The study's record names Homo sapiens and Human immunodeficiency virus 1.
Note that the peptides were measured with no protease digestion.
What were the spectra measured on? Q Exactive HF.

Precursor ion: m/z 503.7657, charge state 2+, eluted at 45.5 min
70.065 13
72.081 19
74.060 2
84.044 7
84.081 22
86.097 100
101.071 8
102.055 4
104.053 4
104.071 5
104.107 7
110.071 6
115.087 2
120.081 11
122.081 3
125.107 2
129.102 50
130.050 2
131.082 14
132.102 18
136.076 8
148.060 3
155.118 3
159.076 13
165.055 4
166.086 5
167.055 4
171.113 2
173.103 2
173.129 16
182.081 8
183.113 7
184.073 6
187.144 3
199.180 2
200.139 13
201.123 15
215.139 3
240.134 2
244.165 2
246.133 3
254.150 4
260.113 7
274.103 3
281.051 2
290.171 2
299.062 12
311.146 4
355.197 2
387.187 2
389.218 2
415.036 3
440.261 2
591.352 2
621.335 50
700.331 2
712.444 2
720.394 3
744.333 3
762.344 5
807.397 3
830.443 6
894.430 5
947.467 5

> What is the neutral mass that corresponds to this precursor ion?
The neutral mass is 1005.517 Da, from (m/z − 1.00728) × 2.

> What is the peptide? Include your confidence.
  SAQEKMSIL: 99%

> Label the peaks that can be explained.
86.097 [imm(L/I)], 84.081 [imm(K-NH3)], 132.102 [y1], 131.082 [a2], 159.076 [b2], 101.071 [imm(Q)], 84.044 [imm(E-H2O)], 830.443 [y7-H2O], 762.344 [b7], 104.053 [imm(M)], 102.055 [imm(E)], 744.333 [b7-H2O], 720.394 [y6], 591.352 [y5]

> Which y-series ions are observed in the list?
y1, y5 and y6.